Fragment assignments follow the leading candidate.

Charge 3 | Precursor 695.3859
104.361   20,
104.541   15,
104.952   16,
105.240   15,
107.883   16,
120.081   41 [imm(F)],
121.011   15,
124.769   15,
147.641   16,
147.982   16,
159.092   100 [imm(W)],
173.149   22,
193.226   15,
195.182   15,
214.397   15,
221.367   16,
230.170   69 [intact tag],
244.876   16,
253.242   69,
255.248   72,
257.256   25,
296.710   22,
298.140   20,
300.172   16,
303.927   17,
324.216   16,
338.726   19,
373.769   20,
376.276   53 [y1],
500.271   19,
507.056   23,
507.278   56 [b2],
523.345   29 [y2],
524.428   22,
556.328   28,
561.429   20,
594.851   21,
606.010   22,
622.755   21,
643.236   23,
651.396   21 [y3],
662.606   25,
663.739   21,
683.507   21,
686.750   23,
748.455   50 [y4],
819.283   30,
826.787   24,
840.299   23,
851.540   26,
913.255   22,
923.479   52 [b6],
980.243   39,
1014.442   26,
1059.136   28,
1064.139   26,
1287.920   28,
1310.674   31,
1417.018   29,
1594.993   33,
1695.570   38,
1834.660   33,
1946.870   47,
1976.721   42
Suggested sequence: (+229.16)-NYPATFWLNPQFK(+229.16) 98%
Molecular formula: C96[13C]8H148N20[15N]2O23 | Precursor error: +3.0 ppm | Matched intensity: 26% | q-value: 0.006 | Order not shown by the fragments: N1-Y2, P3-F6, W7-N9

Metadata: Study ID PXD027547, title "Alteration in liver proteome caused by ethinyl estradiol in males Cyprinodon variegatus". Sample source (organism): Cyprinodon variegatus. Sample conditions: run type: fraction series; material: liver; sex: male; TMT mix: 5 ethinyl estradiol 100 ng/L pools and 5 solvent control (DMSO) pools; time: 7 days exposure. Digestion of the proteins employed trypsin. The data come from LTQ Orbitrap Elite.